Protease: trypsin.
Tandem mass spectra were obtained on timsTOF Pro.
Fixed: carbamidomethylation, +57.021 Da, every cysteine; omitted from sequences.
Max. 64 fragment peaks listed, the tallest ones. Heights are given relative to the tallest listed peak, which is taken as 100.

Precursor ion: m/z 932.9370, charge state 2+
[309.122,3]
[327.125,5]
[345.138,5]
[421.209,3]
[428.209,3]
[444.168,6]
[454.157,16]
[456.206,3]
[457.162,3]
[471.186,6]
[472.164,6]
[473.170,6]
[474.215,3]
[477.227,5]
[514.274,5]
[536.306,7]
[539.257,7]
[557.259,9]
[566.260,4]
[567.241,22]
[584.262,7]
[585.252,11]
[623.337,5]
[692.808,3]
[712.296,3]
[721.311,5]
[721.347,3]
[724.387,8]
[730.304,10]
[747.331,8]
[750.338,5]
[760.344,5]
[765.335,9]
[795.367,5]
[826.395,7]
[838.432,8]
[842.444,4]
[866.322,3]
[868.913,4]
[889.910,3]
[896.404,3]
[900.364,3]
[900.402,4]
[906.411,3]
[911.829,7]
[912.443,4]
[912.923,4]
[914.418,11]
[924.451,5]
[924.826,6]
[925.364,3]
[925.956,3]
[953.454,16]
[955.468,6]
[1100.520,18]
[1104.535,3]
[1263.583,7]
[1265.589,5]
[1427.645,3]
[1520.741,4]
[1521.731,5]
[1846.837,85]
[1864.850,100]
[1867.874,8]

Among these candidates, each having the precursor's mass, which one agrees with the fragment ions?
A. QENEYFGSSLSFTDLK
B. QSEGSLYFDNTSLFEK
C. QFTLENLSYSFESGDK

Answer: B

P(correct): 0.99
Matched peaks: b3-H2O+ at 327.13; b3+ at 345.14; GSLY internal at 421.21; b5-H2O+ at 471.19; b5-NH3+ at 472.16; y8++ at 477.23; y4+ at 536.31; b6-H2O+ at 584.26; b6-NH3+ at 585.25; y5+ at 623.34; y6+ at 724.39; b7-H2O+ at 747.33; b7+ at 765.34; y7+ at 838.43; y15++ at 868.91; y8+ at 953.45; y9+ at 1100.52; y10+ at 1263.58; y13+ at 1520.74; precursor+ at 1864.85